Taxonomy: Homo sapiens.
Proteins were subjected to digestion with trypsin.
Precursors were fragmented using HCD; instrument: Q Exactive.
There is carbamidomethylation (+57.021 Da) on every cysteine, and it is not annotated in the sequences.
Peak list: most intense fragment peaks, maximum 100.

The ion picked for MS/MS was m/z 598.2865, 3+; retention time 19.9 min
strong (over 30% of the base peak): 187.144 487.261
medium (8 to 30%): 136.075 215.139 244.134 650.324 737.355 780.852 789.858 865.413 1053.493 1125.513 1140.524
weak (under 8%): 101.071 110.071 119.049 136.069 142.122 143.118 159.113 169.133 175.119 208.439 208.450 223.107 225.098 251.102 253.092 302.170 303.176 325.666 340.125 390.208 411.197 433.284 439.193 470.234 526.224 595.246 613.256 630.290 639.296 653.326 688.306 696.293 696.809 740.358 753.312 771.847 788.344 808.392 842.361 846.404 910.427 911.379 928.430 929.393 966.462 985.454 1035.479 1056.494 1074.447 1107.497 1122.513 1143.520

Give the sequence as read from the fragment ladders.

In neutral form, the 3+ precursor at m/z 598.2865 has a mass of 1791.838 Da.

From a start of water plus a proton (19.018), the y ions read from the C-terminal end:
y1 175.119: +156.101 = R
y2 303.176: +128.057 = Q
y3 390.208: +87.032 = S
y4 487.261: +97.053 = P
y5 650.324: +163.063 = Y
y6 737.355: +87.031 = S
y7 808.392: +71.037 = A
y8 865.413: +57.021 = G
y9 966.462: +101.049 = T
y10 1053.493: +87.031 = S
y11 1140.524: +87.031 = S
Beyond the last y ion, up to the whole peptide (MH+): 652.32 = a gap, not read here

Reading the b ions from the N-terminus, with a proton (1.007) as the start:
b2 215.139: +214.132 = perhaps L/I + T (order unknown)
b3 302.170: +87.031 = S
b(n) 653.326: +351.156 = a gap, not read here
b(n) 740.358: +87.032 = S
b(n) 928.430: +188.072 = perhaps G + M, or S + T (order unknown)
b(n) 985.454: +57.024 = G
b(n) 1056.494: +71.040 = A
b(n) 1143.520: +87.026 = S

That gives <214.132>S<351.156>SSTGASYPSQR; these steps do not settle the rest.

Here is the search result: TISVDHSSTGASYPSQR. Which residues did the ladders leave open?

- TI: calculated 214.132, observed 214.132
- VDH: calculated 351.154, observed 351.156
Peptide mass: 1791.839 Da (calculated).

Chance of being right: 0.99
Labelled peaks:
- 101.07: imm(Q)
- 110.07: imm(H)
- 136.08: imm(Y)
- 175.12: y1+
- 187.14: a2+
- 215.14: b2+
- 223.11: int. SY-CO
- 225.10: int. HS
- 244.13: y4++
- 251.10: int. SY
- 253.09: int. DH
- 302.17: b3+
- 303.18: y2+
- 325.67: y5++
- 340.13: int. DHS
- 390.21: y3+
- 439.19: int. SVDH
- 470.23: y4-NH3+
- 487.26: y4+
- 630.29: y12-H2O++
- 639.30: y12++
- 650.32: y5+
- 653.33: b6+
- 696.81: y13++
- 737.36: y6+
- 740.36: b7+
- 780.85: y15-H2O++
- 789.86: y15++
- 808.39: y7+
- 846.40: y16++
- 865.41: y8+
- 910.43: b9-H2O+
- 928.43: b9+
- 966.46: y9+
- 985.45: b10+
- 1035.48: y10-H2O+
- 1053.49: y10+
- 1056.49: b11+
- 1122.51: y11-H2O+
- 1125.51: b12-H2O+
- 1140.52: y11+
- 1143.52: b12+